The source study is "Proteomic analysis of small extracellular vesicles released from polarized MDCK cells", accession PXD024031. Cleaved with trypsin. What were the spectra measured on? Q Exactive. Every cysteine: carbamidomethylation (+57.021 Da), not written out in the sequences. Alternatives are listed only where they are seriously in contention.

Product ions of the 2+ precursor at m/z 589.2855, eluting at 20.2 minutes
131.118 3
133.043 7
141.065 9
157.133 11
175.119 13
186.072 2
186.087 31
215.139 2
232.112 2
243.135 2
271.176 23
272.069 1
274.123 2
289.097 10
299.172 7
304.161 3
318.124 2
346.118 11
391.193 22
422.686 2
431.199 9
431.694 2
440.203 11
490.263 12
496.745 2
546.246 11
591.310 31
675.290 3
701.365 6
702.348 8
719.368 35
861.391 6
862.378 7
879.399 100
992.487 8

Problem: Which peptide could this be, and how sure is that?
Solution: GGAICQTVSER (prob. 0.99)

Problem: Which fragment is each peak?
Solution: 879.399 is y7 | 719.368 is y6 | 186.087 is b3 | 591.310 is y5 | 271.176 is a4 | 391.193 is y3 | 175.119 is y1 | 490.263 is y4 | 440.203 is y7++ | 289.097 is CQ internal | 431.199 is y7-H2O++ | 702.348 is y6-NH3 | 992.487 is y8 | 133.043 is imm(C(cam)) | 299.172 is b4 | 862.378 is y7-NH3 | 861.391 is y7-H2O | 701.365 is y6-H2O | 304.161 is y2 | 431.694 is y7-NH3++ | 274.123 is IC internal | 496.745 is y8++

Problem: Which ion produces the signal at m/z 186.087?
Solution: It is b3 at m/z 186.087: the first 3 residues (GGA), charge 1+.

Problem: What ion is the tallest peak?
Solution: The signal at m/z 879.399 is annotated y7: the last 7 residues (CQTVSER), charge 1+.